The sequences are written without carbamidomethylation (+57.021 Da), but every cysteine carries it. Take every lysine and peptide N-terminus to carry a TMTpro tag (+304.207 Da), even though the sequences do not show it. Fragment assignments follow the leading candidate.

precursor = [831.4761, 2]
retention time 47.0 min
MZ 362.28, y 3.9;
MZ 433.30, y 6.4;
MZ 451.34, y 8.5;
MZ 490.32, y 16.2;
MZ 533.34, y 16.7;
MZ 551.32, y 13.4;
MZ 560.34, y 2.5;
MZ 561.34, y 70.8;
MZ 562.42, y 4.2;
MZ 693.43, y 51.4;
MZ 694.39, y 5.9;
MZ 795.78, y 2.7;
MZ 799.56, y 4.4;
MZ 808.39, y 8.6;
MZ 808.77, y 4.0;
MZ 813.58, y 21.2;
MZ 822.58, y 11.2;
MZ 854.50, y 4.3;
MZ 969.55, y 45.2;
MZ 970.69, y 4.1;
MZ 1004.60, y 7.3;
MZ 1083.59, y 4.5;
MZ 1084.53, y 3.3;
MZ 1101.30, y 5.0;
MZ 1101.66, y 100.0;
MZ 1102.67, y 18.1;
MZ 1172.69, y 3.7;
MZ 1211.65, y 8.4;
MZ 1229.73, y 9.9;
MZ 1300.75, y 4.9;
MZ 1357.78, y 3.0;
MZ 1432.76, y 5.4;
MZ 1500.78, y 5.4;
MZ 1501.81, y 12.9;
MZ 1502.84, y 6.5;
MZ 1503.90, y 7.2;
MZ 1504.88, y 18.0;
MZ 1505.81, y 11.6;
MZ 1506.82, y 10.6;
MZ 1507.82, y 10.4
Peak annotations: y1 451.34, y4 693.43, y5 808.39, y7 1004.60, y8 1101.66, y8²⁺ 551.32, y9 1172.69, y10 1229.73, y11 1300.75, b1 362.28, b3 490.32, b4 561.34, b7 854.50, b8 969.55, b11 1211.65, a4 533.34, prec-H2O²⁺ 822.58, y4+i 694.39, b8+i 970.69, y8+i 1102.67
ID: GAGAPPVDGGQK
Confidence: confident, 99%
Formula: C60[13C]14H122N16[15N]4O22
Theoretical neutral mass: 1660.9394 Da
Error: -1.0 ppm
Backbone bonds with an ion: 8 of 11
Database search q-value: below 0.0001
Protein match: Small secreted protein (KY5_4363, A0A291QCF2)
Measured neutral mass: 1660.938 Da
Residues whose order the peaks leave open: P6-V7, G9-Q11

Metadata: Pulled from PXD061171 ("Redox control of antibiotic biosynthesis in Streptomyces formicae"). Sample organism: Streptomyces formicae. Experimental condition: material: whole-cell biomass; medium: SFM agar; time: 5 days growth. The digestion used trypsin. Acquired on Orbitrap Eclipse with CID. Fragment m/z values are accurate only to about 0.5.